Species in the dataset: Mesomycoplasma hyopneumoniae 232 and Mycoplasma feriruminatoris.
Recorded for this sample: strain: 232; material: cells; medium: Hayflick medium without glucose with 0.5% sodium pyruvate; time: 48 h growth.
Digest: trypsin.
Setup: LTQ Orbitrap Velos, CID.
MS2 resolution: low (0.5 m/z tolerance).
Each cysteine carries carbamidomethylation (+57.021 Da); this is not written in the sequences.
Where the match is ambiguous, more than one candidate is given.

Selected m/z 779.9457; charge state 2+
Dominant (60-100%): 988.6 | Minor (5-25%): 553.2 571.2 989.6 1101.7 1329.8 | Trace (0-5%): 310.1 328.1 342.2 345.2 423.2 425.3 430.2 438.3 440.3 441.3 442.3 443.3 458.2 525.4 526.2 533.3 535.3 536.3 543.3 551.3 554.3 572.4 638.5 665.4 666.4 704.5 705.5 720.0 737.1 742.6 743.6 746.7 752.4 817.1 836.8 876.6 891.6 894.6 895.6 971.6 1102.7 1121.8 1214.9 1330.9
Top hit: TQDLLPLLNIYQK (0.99)
Modifications: none | Formula: C72H119N17O21 | Matched intensity: 79% | Protein match: ABC3 transporter permease C-terminal domain-containing protein (mhp452, Q600K3)
Identified fragments: y5 at 665.4, y8 at 988.6, y9 at 1101.7, y11 at 1329.8, b3 at 345.2, b4 at 458.2, b5 at 571.2, b8 at 894.6, b5-H2O at 553.2, a5 at 543.3, b5 M+1 at 572.4, y5 M+1 at 666.4, b8 M+1 at 895.6, y8 M+1 at 989.6, y9 M+1 at 1102.7, y11 M+1 at 1330.9